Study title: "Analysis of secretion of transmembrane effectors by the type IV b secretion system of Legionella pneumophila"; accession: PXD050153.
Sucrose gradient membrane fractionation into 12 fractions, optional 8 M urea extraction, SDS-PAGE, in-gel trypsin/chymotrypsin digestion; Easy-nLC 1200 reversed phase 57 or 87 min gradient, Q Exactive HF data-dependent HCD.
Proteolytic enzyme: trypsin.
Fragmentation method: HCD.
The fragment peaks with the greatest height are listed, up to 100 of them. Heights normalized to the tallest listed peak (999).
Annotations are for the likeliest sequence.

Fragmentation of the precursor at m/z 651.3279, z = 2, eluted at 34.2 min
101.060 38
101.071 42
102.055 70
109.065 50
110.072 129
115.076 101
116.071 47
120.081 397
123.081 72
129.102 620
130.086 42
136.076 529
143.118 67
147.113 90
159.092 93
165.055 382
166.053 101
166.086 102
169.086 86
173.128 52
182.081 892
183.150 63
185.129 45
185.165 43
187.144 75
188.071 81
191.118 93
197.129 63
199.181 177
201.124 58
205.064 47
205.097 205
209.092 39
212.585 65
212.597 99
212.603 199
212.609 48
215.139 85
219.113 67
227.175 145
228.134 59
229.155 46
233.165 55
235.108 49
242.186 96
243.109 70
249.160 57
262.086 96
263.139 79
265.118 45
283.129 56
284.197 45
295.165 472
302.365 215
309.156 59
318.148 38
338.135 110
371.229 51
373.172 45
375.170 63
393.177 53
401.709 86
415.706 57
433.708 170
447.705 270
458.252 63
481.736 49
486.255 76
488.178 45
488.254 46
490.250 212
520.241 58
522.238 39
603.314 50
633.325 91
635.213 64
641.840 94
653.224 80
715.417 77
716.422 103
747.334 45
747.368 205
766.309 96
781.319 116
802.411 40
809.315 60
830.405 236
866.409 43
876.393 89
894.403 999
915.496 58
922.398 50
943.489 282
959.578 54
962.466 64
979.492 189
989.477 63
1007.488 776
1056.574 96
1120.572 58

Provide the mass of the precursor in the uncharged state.
(m/z − 1.00728) × 2 = 1300.641 Da.

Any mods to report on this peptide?
Yes, this peptide carries oxidation on M8.

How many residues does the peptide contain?
The peptide has 11 residues.

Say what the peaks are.
y1 +Y	182.08
y2 +L	295.17
b2 +IK	242.19
b3 +E	371.23
b4 +D	486.26
b5 +F	633.33
b7 +GG	747.37
b8 +M[Oxidation]	894.40
b8^2+	447.71
b9 +I	1007.49
b10 +L	1120.57
b8-CH4SO	830.41
b8-H2O	876.39
b9-CH4SO	943.49
b9-H2O	989.48
b10-CH4SO	1056.57
a8	866.41
a9	979.49
int. GGM[Oxidation]	262.09
int. GM[Oxidation]I	318.15
int. KED	373.17
int. GGM[Oxidation]I	375.17
int. KEDF	520.24
imm(E)	102.06
imm(F)	120.08
imm(Y)	136.08

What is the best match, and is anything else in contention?
IKEDFGGM[Oxidation]ILY, probability 99%

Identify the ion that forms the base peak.
m/z 894.403 is assigned as b8, that is, the first 8 residues (IKEDFGGM), charge 1+.